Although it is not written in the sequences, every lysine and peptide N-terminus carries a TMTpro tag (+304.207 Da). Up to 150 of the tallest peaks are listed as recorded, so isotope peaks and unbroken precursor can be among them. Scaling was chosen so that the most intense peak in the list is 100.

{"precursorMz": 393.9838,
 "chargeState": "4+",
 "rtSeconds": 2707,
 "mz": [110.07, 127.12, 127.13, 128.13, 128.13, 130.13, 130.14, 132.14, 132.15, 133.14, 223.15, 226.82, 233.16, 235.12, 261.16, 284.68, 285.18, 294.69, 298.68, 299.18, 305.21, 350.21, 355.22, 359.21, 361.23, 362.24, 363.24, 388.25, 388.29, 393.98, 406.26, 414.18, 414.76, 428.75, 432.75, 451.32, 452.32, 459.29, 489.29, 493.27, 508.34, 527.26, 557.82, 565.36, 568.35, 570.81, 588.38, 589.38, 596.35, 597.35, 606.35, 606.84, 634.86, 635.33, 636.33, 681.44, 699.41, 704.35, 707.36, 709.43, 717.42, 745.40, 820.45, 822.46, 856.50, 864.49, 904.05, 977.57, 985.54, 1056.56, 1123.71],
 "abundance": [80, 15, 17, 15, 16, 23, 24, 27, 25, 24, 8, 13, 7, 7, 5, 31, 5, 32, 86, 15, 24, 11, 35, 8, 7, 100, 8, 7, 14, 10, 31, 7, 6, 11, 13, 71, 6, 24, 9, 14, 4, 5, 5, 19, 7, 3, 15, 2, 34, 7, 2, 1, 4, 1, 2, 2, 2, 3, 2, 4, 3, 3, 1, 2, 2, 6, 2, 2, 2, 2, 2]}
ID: GPHIFEHK, probability 99%
Modified residues: only the fixed ones; Monoisotopic mass: 1571.9069 Da; Precursor error: -0.5 ppm; Intensity explained: 84%; Cleavages seen: 7 of 7; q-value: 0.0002; From protein: phosphatidylserine decarboxylase (psd, Q6MLZ2); Protein positions: 227-234
Fragment assignments:
110.07,imm. H
127.12,reporter
127.13,reporter
128.13,reporter
128.13,reporter
130.13,reporter
130.14,reporter
132.14,reporter
132.15,reporter
133.14,reporter
233.16,internal IF-CO
235.12,internal PH
261.16,internal IF
294.69,y2++
298.68,b3++
299.18,b3++ 13C
305.21,whole tag
350.21,y3-H2O++
355.22,b4++
359.21,y3++
362.24,b1
363.24,b1 13C
393.98,precursor++++
414.18,internal FEH
428.75,b5++
432.75,y4++
451.32,y1
452.32,y1 13C
459.29,b2
489.29,y5++
493.27,b6++
527.26,internal HIFE
557.82,y6++
568.35,a3
588.38,y2
589.38,y2 13C
596.35,b3
597.35,b3 13C
606.35,y7++
606.84,y7++ 13C
681.44,a4
699.41,y3-H2O
709.43,b4
717.42,y3
856.50,b5
864.49,y4
977.57,y5
985.54,b6

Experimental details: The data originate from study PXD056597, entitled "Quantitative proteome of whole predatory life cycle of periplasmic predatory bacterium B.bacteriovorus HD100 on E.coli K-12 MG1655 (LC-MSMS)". Species of origin: Bdellovibrio bacteriovorus HD100. The sample: strain: HD100 and K-12 MG1655; material: cell pellet; genotype: wild type; medium: Ca/HEPES buffer. The sample was digested using trypsin. The mass spectrometer used for acquisition was Orbitrap Fusion Lumos.